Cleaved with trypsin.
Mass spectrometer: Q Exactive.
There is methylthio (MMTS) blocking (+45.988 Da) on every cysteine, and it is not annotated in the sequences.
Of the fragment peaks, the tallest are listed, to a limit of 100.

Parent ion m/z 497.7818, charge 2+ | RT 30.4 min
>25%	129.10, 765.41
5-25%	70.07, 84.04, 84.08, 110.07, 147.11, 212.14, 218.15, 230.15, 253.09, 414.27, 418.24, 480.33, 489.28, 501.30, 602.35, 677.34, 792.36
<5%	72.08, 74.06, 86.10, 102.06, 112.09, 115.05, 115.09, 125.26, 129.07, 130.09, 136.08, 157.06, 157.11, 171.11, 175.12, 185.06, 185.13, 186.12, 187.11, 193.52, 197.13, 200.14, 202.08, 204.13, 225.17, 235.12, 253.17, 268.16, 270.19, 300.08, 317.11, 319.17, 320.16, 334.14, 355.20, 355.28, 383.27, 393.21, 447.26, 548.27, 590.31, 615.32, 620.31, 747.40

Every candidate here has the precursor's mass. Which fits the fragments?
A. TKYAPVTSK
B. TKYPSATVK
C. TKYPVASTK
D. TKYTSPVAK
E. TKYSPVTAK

Which one? D, TKYTSPVAK.

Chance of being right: 0.99
Ions assigned:
y1 +K: 147.11
y2 +A: 218.15
y4 +PV: 414.27
y5 +S: 501.30
y6 +T: 602.35
y7 +Y: 765.41
y8 2+ +K: 447.26
b2 +TK: 230.15
b3 +Y: 393.21
y1-H2O: 129.10
y1-NH3: 130.09
y2-H2O: 200.14
y7-H2O: 747.40
b2-H2O: 212.14
a1: 74.06
int. VA: 171.11
int. PV: 197.13
int. PVA: 268.16
int. SPVA: 355.20
imm. P: 70.07
imm. V: 72.08
imm. K-NH3: 84.08
imm. Y: 136.08
Further peaks fit a co-eluting peptide: SNDGMAVSGR, 2+, precursor 497.22. Ions: y1 175.12, b2 202.08, b3 317.11, y3 319.17, y4 418.24, y5 489.28, y7 677.34, y8 792.36